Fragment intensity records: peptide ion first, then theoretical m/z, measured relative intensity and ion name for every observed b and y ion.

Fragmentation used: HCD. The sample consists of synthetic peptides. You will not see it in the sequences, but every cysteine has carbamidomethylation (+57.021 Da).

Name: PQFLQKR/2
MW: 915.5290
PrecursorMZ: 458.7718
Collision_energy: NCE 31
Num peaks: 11
175.119 190 y1
226.119 470 b2
303.214 50 y2
346.216 20 y5++
373.187 90 b3
410.245 70 y6++
431.272 110 y3
486.271 20 b4
544.357 240 y4
691.425 999 y5
819.484 420 y6

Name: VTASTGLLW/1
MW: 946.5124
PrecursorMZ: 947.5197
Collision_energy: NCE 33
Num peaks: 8
201.123 321 b2
205.097 321 y1
272.160 999 b3
318.181 749 y2
359.193 892 b4
517.262 833 b6
630.346 820 b7
743.430 166 b8

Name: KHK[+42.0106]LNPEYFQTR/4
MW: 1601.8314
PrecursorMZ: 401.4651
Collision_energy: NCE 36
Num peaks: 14
175.119 539 y1
254.154 30 b6+++
266.161 50 b2
276.167 679 y2
332.200 280 b5++
380.727 480 b6++
404.225 999 y3
436.267 130 b3
445.248 220 b7++
549.351 210 b4
551.294 340 y4
663.394 500 b5
714.357 160 y5
889.489 170 b7